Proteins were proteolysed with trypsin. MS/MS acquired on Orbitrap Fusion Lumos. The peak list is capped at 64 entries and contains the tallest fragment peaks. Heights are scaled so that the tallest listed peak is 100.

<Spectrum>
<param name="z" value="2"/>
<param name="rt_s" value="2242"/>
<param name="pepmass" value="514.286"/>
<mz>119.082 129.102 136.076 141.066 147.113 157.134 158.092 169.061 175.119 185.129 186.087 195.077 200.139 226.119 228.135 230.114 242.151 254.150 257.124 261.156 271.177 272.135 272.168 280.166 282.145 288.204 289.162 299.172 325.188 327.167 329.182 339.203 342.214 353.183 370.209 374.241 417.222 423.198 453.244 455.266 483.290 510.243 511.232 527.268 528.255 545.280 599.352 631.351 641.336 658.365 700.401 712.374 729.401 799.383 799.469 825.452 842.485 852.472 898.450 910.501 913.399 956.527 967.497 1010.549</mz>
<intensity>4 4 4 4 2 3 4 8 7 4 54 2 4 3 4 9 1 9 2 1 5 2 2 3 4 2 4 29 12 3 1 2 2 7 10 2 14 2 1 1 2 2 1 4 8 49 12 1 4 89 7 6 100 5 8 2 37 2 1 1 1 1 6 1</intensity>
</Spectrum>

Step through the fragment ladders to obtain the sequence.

The precursor at m/z 514.286 with charge 2+ has a neutral mass of 1026.557 Da.

Series: y; read from: C-terminus; start: water plus a proton (19.018):
y1 175.119: +156.101 = R
y2 289.162: +114.043 = N
y3 417.222: +128.060 = Q
y4 545.280: +128.058 = Q
y5 658.365: +113.085 = L/I
y6 729.401: +71.036 = A
y7 842.485: +113.084 = L/I
y8 956.527: +114.042 = N
Beyond the last y ion, up to the whole peptide (MH+): 71.04 = A

b-ion ladder, read starting at the N-terminus, from a single proton (1.007):
b2 186.087: +185.080 = tentatively A + N, or G + Q, order unknown
b3 299.172: +113.085 = L/I
b4 370.209: +71.037 = A
b5 483.290: +113.081 = L/I

Answer: the peptide is ANLAIQQNR, with calculated mass 1026.557 Da. The ladders do not distinguish L from I.

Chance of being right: 0.99
Ion assignments:
mz,ion
157.134,int(LA-CO)
158.092,a2
169.061,b2-NH3
175.119,y1
185.129,int(LA)
186.087,b2
200.139,int(NL-CO)
228.135,int(NL)
242.151,int(IQ)
257.124,int(QQ)
271.177,a3
272.135,y2-NH3
282.145,b3-NH3
289.162,y2
299.172,b3
342.214,a4
353.183,b4-NH3
370.209,b4
417.222,y3
483.290,b5
527.268,y4-H2O
528.255,y4-NH3
545.280,y4
641.336,y5-NH3
658.365,y5
712.374,y6-NH3
729.401,y6
825.452,y7-NH3
842.485,y7
956.527,y8